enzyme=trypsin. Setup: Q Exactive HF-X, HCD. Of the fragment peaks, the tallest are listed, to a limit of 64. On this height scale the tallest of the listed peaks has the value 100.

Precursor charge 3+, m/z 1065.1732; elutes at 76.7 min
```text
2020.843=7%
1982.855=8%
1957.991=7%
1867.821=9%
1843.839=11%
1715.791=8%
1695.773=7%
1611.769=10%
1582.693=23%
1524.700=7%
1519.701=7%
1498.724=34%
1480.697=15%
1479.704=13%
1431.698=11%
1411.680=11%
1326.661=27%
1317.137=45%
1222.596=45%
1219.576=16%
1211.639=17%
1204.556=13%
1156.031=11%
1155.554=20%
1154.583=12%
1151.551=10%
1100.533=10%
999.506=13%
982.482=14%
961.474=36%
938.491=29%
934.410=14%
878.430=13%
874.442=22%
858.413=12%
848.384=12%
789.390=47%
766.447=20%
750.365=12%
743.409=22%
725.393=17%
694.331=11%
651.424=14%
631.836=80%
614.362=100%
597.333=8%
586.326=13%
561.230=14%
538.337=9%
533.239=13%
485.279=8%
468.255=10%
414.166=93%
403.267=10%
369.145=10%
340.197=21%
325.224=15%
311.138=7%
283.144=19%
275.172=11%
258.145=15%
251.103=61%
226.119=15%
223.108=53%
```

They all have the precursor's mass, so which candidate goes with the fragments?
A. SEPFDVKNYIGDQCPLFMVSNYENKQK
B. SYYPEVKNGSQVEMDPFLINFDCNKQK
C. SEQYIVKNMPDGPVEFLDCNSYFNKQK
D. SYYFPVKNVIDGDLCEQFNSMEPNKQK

Answer: D

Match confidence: confident
Identified fragments: a2 (223.108), b2 (251.103), y2-NH3 (258.145), y2 (275.172), YF-CO internal (283.144), YF internal (311.138), PVK internal (325.224), PNK internal (340.197), y3 (403.267), b3 (414.166), PNKQ internal (468.255), a4 (533.239), PVKNV internal (538.337), b4 (561.230), y5-NH3 (597.333), y5 (614.362), y6-H2O (725.393), y6 (743.409), y14++ (848.384), y7 (874.442), y16++ (934.410), y8 (961.474), b8-NH3 (982.482), b8 (999.506), y10-H2O (1204.556), b10 (1211.639), y10 (1222.596), y23++ (1317.137), b11 (1326.661), y12 (1479.704), b13-H2O (1480.697), b13 (1498.724), y13 (1582.693), y14 (1695.773), b16 (1843.839), y16 (1867.821), y17 (1982.855)